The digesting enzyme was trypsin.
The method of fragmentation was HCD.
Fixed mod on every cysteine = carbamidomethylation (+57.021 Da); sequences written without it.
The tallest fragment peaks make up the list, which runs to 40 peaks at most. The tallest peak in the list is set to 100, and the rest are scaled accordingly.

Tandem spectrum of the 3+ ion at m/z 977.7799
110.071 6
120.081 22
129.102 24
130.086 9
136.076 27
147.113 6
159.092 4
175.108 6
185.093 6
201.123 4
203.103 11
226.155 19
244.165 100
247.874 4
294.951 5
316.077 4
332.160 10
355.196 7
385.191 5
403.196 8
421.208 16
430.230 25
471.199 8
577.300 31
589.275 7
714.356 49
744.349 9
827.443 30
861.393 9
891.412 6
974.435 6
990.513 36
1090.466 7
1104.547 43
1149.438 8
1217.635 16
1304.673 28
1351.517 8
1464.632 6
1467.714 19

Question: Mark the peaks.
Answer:
ion	m/z
y1	147.113
y2	244.165
y4	430.230
y5	577.300
y6	714.356
y7	827.443
y8	990.513
y9	1104.547
y10	1217.635
y11	1304.673
y12	1467.714
y21^3	861.393
b2	203.103
b4	421.208
b6	744.349
b8	974.435
b11	1351.517
b12	1464.632
y1-18	129.102
y1-17	130.086
y2-18	226.155
y3-18	355.196
b2-18	185.093
b3-18	332.160
b4-18	403.196
b5-18	589.275
a2	175.108
int. SI	201.123
int. HFGE	471.199
imm(H)	110.071
imm(F)	120.081
imm(Y)	136.076
imm(W)	159.092

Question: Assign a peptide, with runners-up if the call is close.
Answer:
* TTFAWHTEDM(+15.99)DLYSINYLHFGEPK, probability 99%